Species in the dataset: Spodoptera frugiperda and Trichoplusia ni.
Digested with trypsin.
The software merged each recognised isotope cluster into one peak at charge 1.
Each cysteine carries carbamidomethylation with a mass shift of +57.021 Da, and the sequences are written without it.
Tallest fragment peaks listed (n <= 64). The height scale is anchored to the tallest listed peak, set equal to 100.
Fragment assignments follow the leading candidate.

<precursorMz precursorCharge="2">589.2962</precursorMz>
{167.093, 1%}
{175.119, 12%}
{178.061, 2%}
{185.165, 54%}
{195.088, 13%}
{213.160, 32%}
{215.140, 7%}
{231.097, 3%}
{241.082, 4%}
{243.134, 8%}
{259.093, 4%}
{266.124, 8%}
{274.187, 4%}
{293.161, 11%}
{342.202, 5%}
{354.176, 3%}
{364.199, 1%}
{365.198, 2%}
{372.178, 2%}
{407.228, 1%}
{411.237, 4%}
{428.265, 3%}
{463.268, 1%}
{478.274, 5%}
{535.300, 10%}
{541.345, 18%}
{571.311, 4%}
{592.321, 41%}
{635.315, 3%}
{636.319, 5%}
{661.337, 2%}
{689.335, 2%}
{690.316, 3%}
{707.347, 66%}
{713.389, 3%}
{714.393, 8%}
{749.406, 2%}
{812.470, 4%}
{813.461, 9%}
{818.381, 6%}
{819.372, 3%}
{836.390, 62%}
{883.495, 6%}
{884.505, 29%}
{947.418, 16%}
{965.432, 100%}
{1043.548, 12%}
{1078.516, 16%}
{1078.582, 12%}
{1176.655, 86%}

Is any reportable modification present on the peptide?
Reportable modification: yes; deamidation on N5.

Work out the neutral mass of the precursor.
By the relation M = (m/z − 1.00728) × 2, M is 1176.578 Da.

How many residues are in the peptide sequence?
Peptide length = 11 residues.

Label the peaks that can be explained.
y1: 175.119
y2: 274.187
y4: 478.274
y5: 535.300
y6: 592.321
y7: 707.347
y7^2: 354.176
y8: 836.390
y9: 965.432
y10: 1078.516
b2: 213.160
b3: 342.202
y7-NH3: 690.316
y8-H2O: 818.381
y9-H2O: 947.418
a2: 185.165
internal LE-CO: 215.140
internal EE-CO: 231.097
internal EE-H2O: 241.082
internal LE: 243.134
internal EE: 259.093
internal LEE: 372.178

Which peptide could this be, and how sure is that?
VLEEN(+0.98)GGGFVR (near certain)

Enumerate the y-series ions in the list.
y1, y2, y4, y5, y6, y7, y8, y9 and y10.

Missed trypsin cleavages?
No, none.